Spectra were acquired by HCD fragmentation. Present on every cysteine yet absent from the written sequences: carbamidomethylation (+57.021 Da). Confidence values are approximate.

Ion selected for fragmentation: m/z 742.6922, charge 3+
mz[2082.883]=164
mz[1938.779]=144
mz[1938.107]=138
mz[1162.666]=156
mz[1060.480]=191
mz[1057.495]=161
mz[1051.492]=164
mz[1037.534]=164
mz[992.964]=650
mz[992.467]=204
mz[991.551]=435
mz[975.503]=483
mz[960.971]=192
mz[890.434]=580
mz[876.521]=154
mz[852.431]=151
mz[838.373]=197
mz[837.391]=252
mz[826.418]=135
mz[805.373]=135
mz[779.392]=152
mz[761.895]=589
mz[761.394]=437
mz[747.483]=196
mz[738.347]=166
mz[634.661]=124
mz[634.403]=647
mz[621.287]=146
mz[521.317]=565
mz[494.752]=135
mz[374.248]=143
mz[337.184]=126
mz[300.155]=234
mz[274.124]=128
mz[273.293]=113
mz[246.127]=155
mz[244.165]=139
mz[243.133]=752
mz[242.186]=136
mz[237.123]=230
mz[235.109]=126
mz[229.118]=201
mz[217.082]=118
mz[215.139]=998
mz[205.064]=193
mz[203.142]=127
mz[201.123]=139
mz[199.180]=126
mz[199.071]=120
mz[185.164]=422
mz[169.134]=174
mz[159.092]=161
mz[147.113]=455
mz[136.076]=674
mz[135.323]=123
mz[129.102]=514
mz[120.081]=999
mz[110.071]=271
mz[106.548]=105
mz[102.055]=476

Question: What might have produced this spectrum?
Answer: LEGM(+15.99)EESGSEGLDELIFARK, confident

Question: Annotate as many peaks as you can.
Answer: 102.055 (imm(E)), 120.081 (imm(F)), 129.102 (y1-H2O), 147.113 (y1), 199.071 (ES-H2O internal), 201.123 (LD-CO internal), 205.064 (GM(+15.99) internal), 215.139 (a2), 217.082 (ES internal), 229.118 (LD internal), 243.133 (b2), 300.155 (b3), 374.248 (y3), 521.317 (y4), 634.403 (y5), 747.483 (y6), 761.394 (y14 2+), 761.895 (y14 2+ isotope), 876.521 (y7), 890.434 (y16 2+), 991.551 (y8), 992.467 (y18 2+)

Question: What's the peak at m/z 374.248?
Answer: The identity of the m/z 374.248 peak is y3: the last 3 residues (ARK), charge 1+.

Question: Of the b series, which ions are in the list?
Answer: b2 and b3.

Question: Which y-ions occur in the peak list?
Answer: y1, y3, y4, y5, y6, y7, y8, y14, y16 and y18.